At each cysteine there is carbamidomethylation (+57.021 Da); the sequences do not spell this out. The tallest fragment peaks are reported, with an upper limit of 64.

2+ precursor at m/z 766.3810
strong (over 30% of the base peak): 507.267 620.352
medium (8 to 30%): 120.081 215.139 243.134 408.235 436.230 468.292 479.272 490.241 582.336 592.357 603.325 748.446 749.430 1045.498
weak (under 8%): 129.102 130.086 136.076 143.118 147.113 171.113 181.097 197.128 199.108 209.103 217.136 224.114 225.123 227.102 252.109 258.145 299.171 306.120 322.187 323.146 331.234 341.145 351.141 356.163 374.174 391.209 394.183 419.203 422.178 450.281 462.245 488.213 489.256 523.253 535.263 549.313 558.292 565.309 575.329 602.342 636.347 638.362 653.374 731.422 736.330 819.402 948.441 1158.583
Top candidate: ELMLPENFFTYK
Chance of being right: 99%
Alternative assignments: nothing close
Chemical formula: C73H106N14O20S; Monoisotopic mass: 1530.7429 Da; Error: +3.0 ppm; Share of listed intensity explained: 17%; Protein: E3 SUMO-protein ligase RanBP2-like (LOC113492734, A0A7E5VD10); Location: 2145-2156; Measured neutral mass: 1530.747 Da; Order not fixed by the main ion series: E1-L2, N7-F8, F9-Y11
Peak assignments: y(1) +K = 147.113, y(4) +FTY = 558.292, y(6) +NF = 819.402, y(7) +E = 948.441, y(8) +P = 1045.498, y(8)++ = 523.253, y(9) +L = 1158.583, b(2) +EL = 243.134, b(3) +M = 374.174, y(1)-H2O = 129.102, y(1)-NH3 = 130.086, b(2)-H2O = 225.123, b(3)-H2O = 356.163, a(2) = 215.139, imm F = 120.081, imm Y = 136.076

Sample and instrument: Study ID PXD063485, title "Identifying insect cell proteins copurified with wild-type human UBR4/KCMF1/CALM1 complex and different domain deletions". Sample: Trichoplusia ni. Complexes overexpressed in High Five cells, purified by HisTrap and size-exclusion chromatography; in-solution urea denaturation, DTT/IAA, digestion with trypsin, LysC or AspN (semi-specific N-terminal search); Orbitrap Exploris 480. Recorded for this sample: strain: High Five cells; material: purified recombinant human UBR4/KCMF1/CALM1 complex with copurified insect proteins; extract: HisTrap affinity and size-exclusion purification. The proteins were cleaved with trypsin. Precursors were fragmented using HCD; instrument: Orbitrap Exploris 480.